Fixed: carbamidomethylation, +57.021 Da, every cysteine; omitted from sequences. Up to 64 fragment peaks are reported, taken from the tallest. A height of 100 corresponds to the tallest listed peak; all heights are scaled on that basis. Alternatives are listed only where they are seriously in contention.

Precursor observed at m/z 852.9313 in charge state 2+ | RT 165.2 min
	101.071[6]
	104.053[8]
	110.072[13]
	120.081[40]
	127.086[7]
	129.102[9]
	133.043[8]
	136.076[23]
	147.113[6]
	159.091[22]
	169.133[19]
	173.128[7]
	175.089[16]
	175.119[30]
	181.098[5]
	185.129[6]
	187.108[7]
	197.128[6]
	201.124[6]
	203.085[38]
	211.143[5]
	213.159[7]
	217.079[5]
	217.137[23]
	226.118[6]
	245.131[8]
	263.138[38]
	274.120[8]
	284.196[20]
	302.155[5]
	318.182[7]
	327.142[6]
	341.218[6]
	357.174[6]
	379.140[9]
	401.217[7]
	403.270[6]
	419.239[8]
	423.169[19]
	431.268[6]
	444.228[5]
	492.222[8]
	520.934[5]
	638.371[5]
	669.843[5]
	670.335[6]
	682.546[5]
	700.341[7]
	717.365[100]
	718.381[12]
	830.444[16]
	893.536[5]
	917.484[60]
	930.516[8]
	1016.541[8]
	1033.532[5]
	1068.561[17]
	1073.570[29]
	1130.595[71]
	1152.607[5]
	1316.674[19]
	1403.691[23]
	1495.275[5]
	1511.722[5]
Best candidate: AMVSWGGVSIPNSPFR, 0.99
Modifications: none | Formula: C77H117N21O21S | Bonds covered: 11 of 15 | From protein: Filamin-A (FLNA, P21333) | Protein positions: 745-760 | Organism: Homo sapiens | Neutral mass: 1703.848 Da | Cleavage: one end was not made by the enzyme
Fragment assignments:
	101.071[6] ?
	104.053[8] imm M
	110.072[13] ?
	120.081[40] imm F
	127.086[7] ?
	129.102[9] ?
	133.043[8] ?
	136.076[23] ?
	147.113[6] ?
	159.091[22] imm W
	169.133[19] ?
	173.128[7] int(SI-CO)
	175.089[16] a2+
	175.119[30] y1+
	181.098[5] ?
	185.129[6] ?
	187.108[7] int(VS)
	197.128[6] ?
	201.124[6] int(SI)
	203.085[38] b2+
	211.143[5] int(IP)
	213.159[7] ?
	217.079[5] ?
	217.137[23] ?
	226.118[6] ?
	245.131[8] ?
	263.138[38] ?
	274.120[8] int(SW)
	284.196[20] ?
	302.155[5] b3+
	318.182[7] ?
	327.142[6] ?
	341.218[6] ?
	357.174[6] ?
	379.140[9] ?
	401.217[7] ?
	403.270[6] ?
	419.239[8] y3+
	423.169[19] ?
	431.268[6] ?
	444.228[5] ?
	492.222[8] ?
	520.934[5] ?
	638.371[5] ?
	669.843[5] ?
	670.335[6] ?
	682.546[5] ?
	700.341[7] y6-NH3+
	717.365[100] y6+
	718.381[12] ?
	830.444[16] y7+
	893.536[5] ?
	917.484[60] y8+
	930.516[8] ?
	1016.541[8] y9+
	1033.532[5] ?
	1068.561[17] ?
	1073.570[29] y10+
	1130.595[71] y11+
	1152.607[5] ?
	1316.674[19] y12+
	1403.691[23] y13+
	1495.275[5] ?
	1511.722[5] ?

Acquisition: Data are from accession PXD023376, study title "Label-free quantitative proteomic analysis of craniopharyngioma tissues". In terms of species, the sample is from Homo sapiens. The sample: material: tumor tissue; clinical group: papillary craniopharyngioma. Enzymatic digestion was performed using trypsin. Fragmentation by HCD; spectra measured on Q Exactive Plus.